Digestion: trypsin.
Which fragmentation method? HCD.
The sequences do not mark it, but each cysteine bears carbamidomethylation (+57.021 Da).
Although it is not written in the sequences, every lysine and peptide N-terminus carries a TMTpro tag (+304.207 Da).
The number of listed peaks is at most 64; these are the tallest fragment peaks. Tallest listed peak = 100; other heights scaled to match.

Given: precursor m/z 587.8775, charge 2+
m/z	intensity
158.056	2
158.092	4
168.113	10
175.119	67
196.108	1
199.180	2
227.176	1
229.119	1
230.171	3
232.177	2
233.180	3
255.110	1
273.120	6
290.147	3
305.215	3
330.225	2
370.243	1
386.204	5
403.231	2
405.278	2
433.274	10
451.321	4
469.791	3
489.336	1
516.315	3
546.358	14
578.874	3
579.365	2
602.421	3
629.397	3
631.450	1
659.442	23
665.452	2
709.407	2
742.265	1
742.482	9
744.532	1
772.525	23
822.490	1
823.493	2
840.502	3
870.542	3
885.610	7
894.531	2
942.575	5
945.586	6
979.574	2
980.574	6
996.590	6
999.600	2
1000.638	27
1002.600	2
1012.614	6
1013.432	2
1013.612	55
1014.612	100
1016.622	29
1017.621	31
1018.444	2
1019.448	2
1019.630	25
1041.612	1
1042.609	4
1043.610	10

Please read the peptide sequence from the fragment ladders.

With a charge of 2+, the precursor at m/z 587.8775 amounts to 1173.740 Da as a neutral molecule.

Stepping through the y ions from the C-terminus, beginning from water plus a proton (19.018):
y1 175.119: +156.101 = R
y2 290.147: +115.028 = D
y3 403.231: +113.084 = L/I
y4 516.315: +113.084 = L/I
y5 629.397: +113.082 = L/I
y6 742.482: +113.085 = L/I
Last y -> MH+ (whole peptide): 432.27 = Q with the terminal +304.21

b-ion series, N-terminus onward, starting at 1.007 (a proton):
b1 433.274: +432.267 = Q with the terminal +304.21
b2 546.358: +113.084 = L/I
b3 659.442: +113.084 = L/I
b4 772.525: +113.083 = L/I
b5 885.610: +113.085 = L/I
b6 1000.638: +115.028 = D
Last b ion to MH+ minus water: 156.10 = R

matched_peptide = QLLILDR; calculated_mass = 1173.741 Da. Caveat: nothing in these steps tells L from I.

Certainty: 85%
Other possibilities: QLLIIDR, probability 10%
Assignments (best match): 175.119 y1, 1000.638 b6, 659.442 b3, 772.525 b4, 546.358 b2, 433.274 b1, 742.482 y6, 885.610 b5, 273.120 y2-NH3, 386.204 y3-NH3, 158.092 y1-NH3, 629.397 y5, 578.874 p-H2O(2+), 290.147 y2, 516.315 y4, 305.215 whole tag, 579.365 p-NH3(2+), 403.231 y3, 405.278 a1, 631.450 a3, 744.532 a4